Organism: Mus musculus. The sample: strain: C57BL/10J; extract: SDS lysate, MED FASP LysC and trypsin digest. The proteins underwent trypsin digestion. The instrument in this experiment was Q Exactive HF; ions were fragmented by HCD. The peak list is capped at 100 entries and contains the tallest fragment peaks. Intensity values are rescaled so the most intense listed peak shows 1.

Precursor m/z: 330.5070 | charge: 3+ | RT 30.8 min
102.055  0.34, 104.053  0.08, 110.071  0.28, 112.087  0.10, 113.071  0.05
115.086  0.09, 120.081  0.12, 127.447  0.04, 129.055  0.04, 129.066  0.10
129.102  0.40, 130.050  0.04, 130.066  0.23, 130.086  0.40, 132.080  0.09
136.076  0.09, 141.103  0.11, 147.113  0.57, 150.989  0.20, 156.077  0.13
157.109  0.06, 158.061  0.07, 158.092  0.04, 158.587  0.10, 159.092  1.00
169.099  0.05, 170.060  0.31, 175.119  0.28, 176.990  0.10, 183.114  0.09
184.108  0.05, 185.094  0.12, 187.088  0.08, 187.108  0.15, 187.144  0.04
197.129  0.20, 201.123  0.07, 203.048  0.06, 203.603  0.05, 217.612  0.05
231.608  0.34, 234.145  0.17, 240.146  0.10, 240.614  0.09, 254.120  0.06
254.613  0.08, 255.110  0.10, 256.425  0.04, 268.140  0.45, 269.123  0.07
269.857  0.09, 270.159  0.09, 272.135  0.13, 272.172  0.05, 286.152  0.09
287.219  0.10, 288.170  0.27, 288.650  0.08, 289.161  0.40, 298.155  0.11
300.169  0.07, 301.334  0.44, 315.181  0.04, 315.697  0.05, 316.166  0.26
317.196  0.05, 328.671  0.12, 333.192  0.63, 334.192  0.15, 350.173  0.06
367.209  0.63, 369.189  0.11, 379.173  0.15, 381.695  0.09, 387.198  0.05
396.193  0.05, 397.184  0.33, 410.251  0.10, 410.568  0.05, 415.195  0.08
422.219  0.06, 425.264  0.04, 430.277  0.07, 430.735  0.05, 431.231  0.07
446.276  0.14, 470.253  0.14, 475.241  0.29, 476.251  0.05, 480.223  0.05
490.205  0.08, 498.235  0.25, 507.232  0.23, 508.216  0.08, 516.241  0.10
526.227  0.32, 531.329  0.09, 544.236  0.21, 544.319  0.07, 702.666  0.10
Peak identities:
102.055: a1
112.087: immonium R-17
129.102: y1-18
130.086: y1-17
147.113: y1
158.587: y2-17(2+)
159.092: immonium W
268.140: b2-18
269.123: b2-17
286.152: b2
315.181: y2-18
316.166: y2-17
333.192: y2
387.198: a3
397.184: b3-18
415.195: b3
422.219: y6-17(2+)
430.735: y6(2+)
446.276: y3
516.241: a4
526.227: b4-18
544.236: b4
Candidates:
1. EREELWK (prob. 0.99)
Modifications: none
Formula: C44H68N12O14
Precursor mass error: +1.4 ppm
Share of listed intensity explained: 38%
Measured neutral mass: 988.499 Da